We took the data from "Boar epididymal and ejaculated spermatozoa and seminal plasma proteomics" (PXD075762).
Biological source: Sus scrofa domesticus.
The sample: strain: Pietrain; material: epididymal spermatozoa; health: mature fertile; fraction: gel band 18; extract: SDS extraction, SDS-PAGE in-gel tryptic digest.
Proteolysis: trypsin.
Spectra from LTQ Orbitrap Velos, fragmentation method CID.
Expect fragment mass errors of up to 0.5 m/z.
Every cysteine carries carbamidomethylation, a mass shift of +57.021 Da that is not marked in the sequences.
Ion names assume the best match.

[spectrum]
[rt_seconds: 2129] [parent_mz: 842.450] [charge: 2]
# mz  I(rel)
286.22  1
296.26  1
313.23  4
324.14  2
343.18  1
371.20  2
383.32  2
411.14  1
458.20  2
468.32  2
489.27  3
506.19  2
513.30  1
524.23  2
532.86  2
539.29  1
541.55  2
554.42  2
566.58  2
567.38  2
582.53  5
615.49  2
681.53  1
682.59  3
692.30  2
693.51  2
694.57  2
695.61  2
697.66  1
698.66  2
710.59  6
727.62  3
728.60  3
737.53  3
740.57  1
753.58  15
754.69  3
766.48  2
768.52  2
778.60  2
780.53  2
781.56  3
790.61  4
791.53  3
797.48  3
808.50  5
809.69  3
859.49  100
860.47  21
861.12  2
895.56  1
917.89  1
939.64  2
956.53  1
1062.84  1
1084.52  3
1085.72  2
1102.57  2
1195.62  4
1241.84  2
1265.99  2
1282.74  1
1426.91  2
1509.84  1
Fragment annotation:
489.27,y_4
859.49,y_7
313.23,b_3
582.53,b_5
710.59,b_6
1195.62,b_10
1282.74,b_11
1509.84,b_13
1084.52,y_9-H2O
808.50,b_7-NH3
797.48,a_7
809.69,b_7-NH3+i
860.47,y_7+i
First choice: LQALRQDPCISVQR (firm, 99%)
Mods: only the fixed ones | Measured neutral mass: 1682.885 Da | Order taken from the database: L1-A3, L4-R5, P8-I10, V12-Q13